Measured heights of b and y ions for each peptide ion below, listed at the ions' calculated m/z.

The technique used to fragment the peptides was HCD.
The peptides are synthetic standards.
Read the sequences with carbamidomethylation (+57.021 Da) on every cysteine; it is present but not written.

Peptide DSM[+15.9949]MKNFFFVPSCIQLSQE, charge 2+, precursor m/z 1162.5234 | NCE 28
276.1190	11	y2
350.1017	8	b3
363.1510	13	y3
476.2351	7	y4
481.1421	4	b4
604.2937	13	y5
609.2371	3	b5
717.3777	3	y6
723.2800	6	b6
870.3484	10	b7
877.4084	2	y7
981.4515	3	b16++
1017.4169	8	b8
1061.4932	100	y9
1160.5616	12	y10
1164.4852	9	b9
1263.5537	40	b10
1307.6300	2	y11

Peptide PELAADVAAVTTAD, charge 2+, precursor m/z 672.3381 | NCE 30
134.0448	18	y1
205.0819	40	y2
227.1026	29	b2
306.1296	17	y3
340.1867	17	b3
407.1772	21	y4
411.2238	20	b4
482.2609	10	b5
506.2457	9	y5
597.2878	34	b6
696.3563	30	b7
767.3934	46	b8
838.4305	100	b9
937.4989	22	b10

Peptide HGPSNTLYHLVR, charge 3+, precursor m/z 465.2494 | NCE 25
175.1190	8	y1
195.0876	33	b2
262.6688	42	y4++
274.1874	17	y2
297.6352	17	b6++
344.2005	33	y5++
387.2714	42	y3
493.2154	17	b5
504.2383	17	b9++
524.3303	83	y4
594.2631	67	b6
600.3302	58	y10++
628.8409	67	y11++
687.3937	100	y5
707.3471	42	b7
800.4777	17	y6
870.4105	25	b8

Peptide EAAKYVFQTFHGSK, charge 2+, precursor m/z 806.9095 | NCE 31
147.1128	12	y1
201.0870	19	b2
234.1448	19	y2
272.1241	12	b3
291.1663	38	y3
400.2191	12	b4
428.2252	38	y4
563.2824	25	b5
575.2936	19	y5
662.3508	25	b6
671.3511	25	y11++
676.3413	25	y6
706.8697	25	y12++
733.8568	6	b13++
742.3882	6	y13++
804.3999	25	y7
951.4683	88	y8
1050.5367	75	y9
1213.6000	100	y10
1341.6949	12	y11

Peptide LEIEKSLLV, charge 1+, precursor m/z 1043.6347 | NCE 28
243.1339	41	b2
356.2180	22	b3
485.2606	38	b4
559.3813	32	y5
613.3555	27	b5
688.4240	11	y6
700.3876	65	b6
801.5081	8	y7
813.4716	79	b7
926.5557	100	b8

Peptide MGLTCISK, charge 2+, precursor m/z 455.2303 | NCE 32
147.1128	6	y1
189.0692	26	b2
234.1448	19	y2
302.1533	5	b3
347.2289	13	y3
361.1993	2	y6++
403.2010	1	b4
507.2596	17	y4
608.3073	45	y5
721.3913	20	y6
778.4128	100	y7

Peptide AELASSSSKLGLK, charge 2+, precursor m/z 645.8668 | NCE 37
147.1128	11	y1
201.0870	100	b2
260.1969	3	y2
314.1711	39	b3
317.2183	11	y3
366.7343	2	y7++
385.2082	4	b4
410.2504	3	y8++
430.3024	17	y4
453.7664	9	y9++
472.2402	1	b5
489.2849	9	y10++
545.8270	6	y11++
558.3973	7	y5
732.4614	17	y7
819.4935	24	y8
906.5255	53	y9
977.5626	40	y10
1090.6466	12	y11

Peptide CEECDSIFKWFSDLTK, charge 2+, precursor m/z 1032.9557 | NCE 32
147.1128	18	y1
248.1605	68	y2
290.0805	100	b2
361.2445	21	y3
419.1231	79	b3
476.2715	22	y4
563.3035	63	y5
694.1807	25	b5
710.3719	59	y6
781.2127	15	b6
823.8978	18	y13++
888.4191	20	y14++
896.4512	100	y7
1171.6146	86	y9
1284.6987	19	y10
1371.7307	45	y11
1486.7577	15	y12

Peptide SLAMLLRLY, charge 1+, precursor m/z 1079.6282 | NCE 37
201.1234	29	b2
272.1605	100	b3
295.1652	6	y2
403.2010	40	b4
451.2664	5	y3
516.2850	18	b5
564.3504	7	y4
677.4344	4	y5
785.4702	25	b7
898.5543	4	b8

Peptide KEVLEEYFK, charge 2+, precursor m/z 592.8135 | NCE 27
147.1128	48	y1
258.1448	14	b2
294.1812	35	y2
357.2133	22	b3
457.2445	29	y3
470.2973	9	b4
519.7607	1	b8++
586.2871	25	y4
599.3399	11	b5
715.3297	30	y5
728.3825	20	b6
828.4138	54	y6
891.4458	37	b7
927.4822	89	y7
1038.5143	42	b8
1056.5248	100	y8

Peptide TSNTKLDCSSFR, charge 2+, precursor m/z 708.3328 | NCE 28
175.1190	12	y1
189.0870	5	b2
303.1299	10	b3
322.1874	3	y2
404.1776	23	b4
409.2194	3	y3
496.2514	11	y4
506.7477	14	y8++
532.2725	10	b5
557.2715	18	y9++
614.2930	45	y10++
645.3566	17	b6
656.2820	37	y5
657.8090	13	y11++
760.3835	17	b7
771.3090	63	y6
884.3931	100	y7
1012.4880	33	y8
1113.5358	18	y9
1227.5786	4	y10